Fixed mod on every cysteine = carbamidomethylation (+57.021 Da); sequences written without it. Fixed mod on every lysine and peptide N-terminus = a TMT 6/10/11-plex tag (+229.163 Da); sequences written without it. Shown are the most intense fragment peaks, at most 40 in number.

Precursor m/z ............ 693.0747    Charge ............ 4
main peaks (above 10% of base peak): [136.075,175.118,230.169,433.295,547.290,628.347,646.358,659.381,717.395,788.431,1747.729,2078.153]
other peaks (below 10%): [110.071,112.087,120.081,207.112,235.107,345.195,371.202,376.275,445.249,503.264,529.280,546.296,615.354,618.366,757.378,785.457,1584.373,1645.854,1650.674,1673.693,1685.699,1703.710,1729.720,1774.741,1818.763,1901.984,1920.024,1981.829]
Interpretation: DTTVAAYAPSGNYICSGDITGNVR with a potassium ion in place of a proton (+37.956 Da) (unlocalised)
Chance of being right: 0.90
Protein match: Actin-interacting protein 1 (NEMVEDRAFT_v1g164461, A7RZB4) | Measured neutral mass: 2768.270 Da
Annotation: 175.118 -> y1 | 445.249 -> y4 | 546.296 -> y5 | 659.381 -> y6 | 1650.674 -> y15 | 1747.729 -> y16 | 1818.763 -> y17 | 1981.829 -> y18 | 345.195 -> b1 | 547.290 -> b3 | 646.358 -> b4 | 717.395 -> b5 | 788.431 -> b6 | 371.202 -> y3-NH3 | 1729.720 -> y16-H2O | 529.280 -> b3-H2O | 628.347 -> b4-H2O | 618.366 -> a4 | 207.112 -> int(AY-CO) | 235.107 -> int(AY) | 112.087 -> imm. R-NH3 | 136.075 -> imm. Y | 230.169 -> intact tag

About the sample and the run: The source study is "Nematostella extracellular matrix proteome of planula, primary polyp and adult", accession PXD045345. Organism(s): Nematostella vectensis. Experimental condition: material: decellularized mesoglea (extracellular matrix). Cleaved with trypsin. Spectra from Q Exactive.